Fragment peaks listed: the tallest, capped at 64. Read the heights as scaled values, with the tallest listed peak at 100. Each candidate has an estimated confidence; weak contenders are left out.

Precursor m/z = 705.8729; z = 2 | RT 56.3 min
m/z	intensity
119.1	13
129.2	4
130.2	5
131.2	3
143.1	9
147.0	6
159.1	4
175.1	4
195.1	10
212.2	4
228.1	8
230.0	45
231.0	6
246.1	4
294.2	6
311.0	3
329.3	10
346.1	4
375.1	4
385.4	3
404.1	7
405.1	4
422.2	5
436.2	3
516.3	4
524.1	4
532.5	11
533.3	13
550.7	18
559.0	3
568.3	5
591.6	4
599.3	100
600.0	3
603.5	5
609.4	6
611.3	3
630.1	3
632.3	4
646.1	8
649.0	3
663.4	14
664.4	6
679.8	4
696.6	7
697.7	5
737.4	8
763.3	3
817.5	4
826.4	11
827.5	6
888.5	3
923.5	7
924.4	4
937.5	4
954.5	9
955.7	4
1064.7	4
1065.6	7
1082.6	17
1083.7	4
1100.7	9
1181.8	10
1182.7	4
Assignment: TQVQQYIQQFK
Match confidence: firm, 99%
Mods: none
Mass error: +0.7 ppm
Share of listed intensity explained: 40%
Cleavages seen: 8 of 10
Precursor neutral mass: 1409.731 Da
Order not shown by the fragments: T1-Q2, I7-Q8
Labelled peaks: 230.0 = b2, 1082.6 = y8, 663.4 = y5, 533.3 = y4-NH3, 826.4 = y6, 532.5 = y4-H2O, 1181.8 = y9, 329.3 = b3, 1100.7 = b9-NH3, 954.5 = y7, 1065.6 = y8-NH3, 664.4 = y5 isotope, 147.0 = y1, 294.2 = y2, 827.5 = y6 isotope, 568.3 = b5-NH3, 422.2 = y3, 937.5 = y7-NH3, 212.2 = b2-H2O, 129.2 = y1-H2O, 955.7 = y7 isotope, 1083.7 = y8 isotope, 1182.7 = y9 isotope

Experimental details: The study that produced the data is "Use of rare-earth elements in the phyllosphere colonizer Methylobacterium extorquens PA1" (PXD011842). The sample was obtained from Methylorubrum extorquens PA1. Conditions of this sample: strain: PA1; material: bacterial cells; setting: in planta (Arabidopsis thaliana phyllosphere). Digestion of the proteins employed trypsin. The peptide ions were fragmented by HCD; the mass spectrometer was Orbitrap Fusion. The fragment scans are low resolution (about ±0.5 m/z).